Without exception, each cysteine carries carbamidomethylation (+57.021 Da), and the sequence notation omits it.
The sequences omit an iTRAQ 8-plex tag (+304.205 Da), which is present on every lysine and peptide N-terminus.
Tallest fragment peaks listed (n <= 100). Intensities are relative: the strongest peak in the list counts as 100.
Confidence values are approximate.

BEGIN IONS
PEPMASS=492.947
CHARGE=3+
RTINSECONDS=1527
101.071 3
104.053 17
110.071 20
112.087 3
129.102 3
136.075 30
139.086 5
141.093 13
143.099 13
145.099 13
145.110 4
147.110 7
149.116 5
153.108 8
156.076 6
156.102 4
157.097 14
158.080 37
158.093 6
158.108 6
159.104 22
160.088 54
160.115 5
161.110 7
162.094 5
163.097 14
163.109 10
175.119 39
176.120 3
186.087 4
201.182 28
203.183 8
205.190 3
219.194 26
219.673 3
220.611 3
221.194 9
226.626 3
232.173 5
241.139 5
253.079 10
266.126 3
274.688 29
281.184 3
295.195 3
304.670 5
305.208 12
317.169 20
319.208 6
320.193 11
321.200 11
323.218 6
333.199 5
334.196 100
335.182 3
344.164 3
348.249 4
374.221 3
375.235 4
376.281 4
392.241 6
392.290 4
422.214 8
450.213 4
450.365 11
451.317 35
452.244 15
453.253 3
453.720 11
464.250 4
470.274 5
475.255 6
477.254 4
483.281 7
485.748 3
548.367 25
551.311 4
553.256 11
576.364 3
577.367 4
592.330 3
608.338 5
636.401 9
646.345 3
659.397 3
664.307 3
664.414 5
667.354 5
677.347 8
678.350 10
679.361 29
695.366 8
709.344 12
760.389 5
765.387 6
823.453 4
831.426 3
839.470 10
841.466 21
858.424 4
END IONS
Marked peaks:
451.317	y1
548.367	y2
274.688	y2++
452.244	b1
551.311	b2
608.338	b3
695.366	b4
858.424	b5
677.347	b4-H2O
104.053	imm(M)
136.075	imm(Y)
305.208	whole tag
Plausible peptides:
  M(ox)VGSYAPK (confidence 0.99)
PTMs: oxidation on M1; Theoretical neutral mass: 1475.8268 Da; Explained intensity: 18%; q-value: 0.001; Precursor neutral mass: 1475.819 Da; Order not fixed by the main ion series: none

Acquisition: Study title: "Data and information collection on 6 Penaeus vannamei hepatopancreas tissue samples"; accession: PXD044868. The sample material stems from Penaeus vannamei. Hepatopancreas protein extraction, iTRAQ labelling of pooled subgroups (3 per group), LC-MS/MS on a Q Exactive HF. Sample details: material: hepatopancreas; treatment: white spot syndrome virus infection; time: 12 h post infection. The proteins had been digested by trypsin. Instrument | Q Exactive HF.